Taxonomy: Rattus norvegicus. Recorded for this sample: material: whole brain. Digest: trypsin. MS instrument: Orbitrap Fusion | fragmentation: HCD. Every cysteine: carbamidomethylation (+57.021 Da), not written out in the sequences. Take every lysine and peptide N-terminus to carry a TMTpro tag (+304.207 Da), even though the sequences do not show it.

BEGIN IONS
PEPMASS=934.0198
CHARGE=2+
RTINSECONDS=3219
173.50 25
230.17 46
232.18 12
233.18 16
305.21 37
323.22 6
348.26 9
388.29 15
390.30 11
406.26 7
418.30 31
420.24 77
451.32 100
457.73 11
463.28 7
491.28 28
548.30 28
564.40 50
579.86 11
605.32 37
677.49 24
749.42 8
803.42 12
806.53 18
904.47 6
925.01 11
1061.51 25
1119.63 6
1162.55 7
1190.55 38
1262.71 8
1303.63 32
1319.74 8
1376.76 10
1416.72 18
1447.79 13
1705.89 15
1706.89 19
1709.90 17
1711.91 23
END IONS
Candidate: DAGGPTEEELLK
Assignment confidence: 99%
Alternative assignments: none in contention
PTMs: only the fixed ones | Monoisotopic mass: 1866.0232 Da | Precursor error: +1.0 ppm | Share of listed intensity explained: 67% | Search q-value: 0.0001 | Observed mass: 1866.025 Da | Order not shown by the fragments: P5-T6
Fragment assignments:
451.32	y1
420.24	b1
564.40	y2
1190.55	b9
305.21	whole tag
605.32	b4
1303.63	b10
548.30	b3
491.28	b2
1061.51	b8
677.49	y3
806.53	y4
1416.72	b11
1447.79	y11
803.42	b6
925.01	p-18^2
1376.76	y10
1262.71	y8
1319.74	y9
1162.55	a9
463.28	a2